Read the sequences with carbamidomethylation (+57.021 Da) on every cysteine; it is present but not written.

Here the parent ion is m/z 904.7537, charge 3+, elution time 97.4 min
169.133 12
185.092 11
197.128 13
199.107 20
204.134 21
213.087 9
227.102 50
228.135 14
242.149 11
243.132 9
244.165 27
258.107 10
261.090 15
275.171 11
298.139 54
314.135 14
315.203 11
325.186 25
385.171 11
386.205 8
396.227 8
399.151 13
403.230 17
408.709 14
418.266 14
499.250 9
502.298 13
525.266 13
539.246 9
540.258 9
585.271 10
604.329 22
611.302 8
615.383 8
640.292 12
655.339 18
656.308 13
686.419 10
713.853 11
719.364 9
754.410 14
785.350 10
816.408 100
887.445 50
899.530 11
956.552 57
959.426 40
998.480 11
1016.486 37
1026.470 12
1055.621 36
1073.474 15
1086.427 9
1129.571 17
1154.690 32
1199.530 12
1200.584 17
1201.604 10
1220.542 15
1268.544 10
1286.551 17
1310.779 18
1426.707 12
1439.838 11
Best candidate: MEPVQAEDEGLSPEALEAPDGETLGK [99%]
Explained intensity: 48% | Species: Ruegeria pomeroyi | Order not shown by the fragments: M1-E2, P3-Q5, D8-G10, P13-A15, G21-E22, T23-L24, G25-K26
Peak labels: 204.13 [y2+], 261.09 [b2+], 298.14 [PEA internal], 314.14 [SPE internal], 325.19 [PVQ internal], 385.17 [SPEA internal], 399.15 [PDGE internal], 408.71 [y8++], 418.27 [y4+], 525.27 [PVQAE internal], 585.27 [b5+], 604.33 [y6+], 611.30 [PEALEA internal], 640.29 [PVQAED internal], 656.31 [b6+], 713.85 [y14++], 719.36 [y7+], 785.35 [b7+], 816.41 [y8+], 887.45 [y9+], 998.48 [y10-H2O+], 1016.49 [y10+], 1086.43 [b10+], 1129.57 [y11+], 1199.53 [b11+], 1268.54 [b12-H2O+], 1286.55 [b12+], 1426.71 [y14+]
Probable second peptide in the scan: AAVQEGVVVGGGVALVQAGK/2 at m/z 905.01, with 242.15 [b3+], 275.17 [y3+], 403.23 [y4+], 499.25 [b5+], 502.30 [y5+], 615.38 [y6+], 655.34 [b7+], 686.42 [y7+], 754.41 [b8+], 899.53 [y10+], 956.55 [y11+], 1055.62 [y12+], 1154.69 [y13+], 1310.78 [y15+]

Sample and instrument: Organisms in this study: Alteromonas macleodii and Ruegeria pomeroyi DSS-3. Sample details: strain: DSS-3; material: cells; medium: glucose + acetate. The peptides result from digestion with trypsin. The peptides were measured on Orbitrap Fusion.